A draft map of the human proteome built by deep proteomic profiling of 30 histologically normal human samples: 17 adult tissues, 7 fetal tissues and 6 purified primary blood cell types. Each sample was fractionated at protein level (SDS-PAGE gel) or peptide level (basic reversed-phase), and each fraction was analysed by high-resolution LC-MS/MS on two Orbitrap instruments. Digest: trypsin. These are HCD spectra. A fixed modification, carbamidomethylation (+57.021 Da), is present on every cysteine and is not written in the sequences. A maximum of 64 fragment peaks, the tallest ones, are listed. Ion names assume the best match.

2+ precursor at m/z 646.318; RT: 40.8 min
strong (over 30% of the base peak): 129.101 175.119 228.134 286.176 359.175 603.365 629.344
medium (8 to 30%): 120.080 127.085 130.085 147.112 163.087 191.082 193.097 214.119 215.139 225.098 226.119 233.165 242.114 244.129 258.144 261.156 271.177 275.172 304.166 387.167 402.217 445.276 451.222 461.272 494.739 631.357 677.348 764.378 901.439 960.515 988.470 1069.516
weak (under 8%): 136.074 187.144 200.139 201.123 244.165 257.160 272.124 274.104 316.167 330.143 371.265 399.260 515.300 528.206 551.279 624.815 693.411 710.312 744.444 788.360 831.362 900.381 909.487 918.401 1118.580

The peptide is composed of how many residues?
Number of residues: 11.

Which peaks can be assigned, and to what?
mz,ion
147.112,y1 +K
261.156,y2 +N
461.272,y4 +SL
677.348,y6 +TD
764.378,y7 +S
901.439,y8 +H
451.222,y8++
988.470,y9 +S
494.739,y9++
551.279,y10++ +L
191.082,b1 +(carb)-F
304.166,b2 +L
831.362,b7
918.401,b8 +S
129.101,y1-H2O
130.085,y1-NH3
244.129,y2-NH3
900.381,b8-H2O
163.087,a1
120.080,imm. F

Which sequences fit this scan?
  (carb)-FLSHSTDSLNK (high, 99%)

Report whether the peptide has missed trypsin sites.
No site was missed.

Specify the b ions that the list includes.
b1, b2, b7 and b8.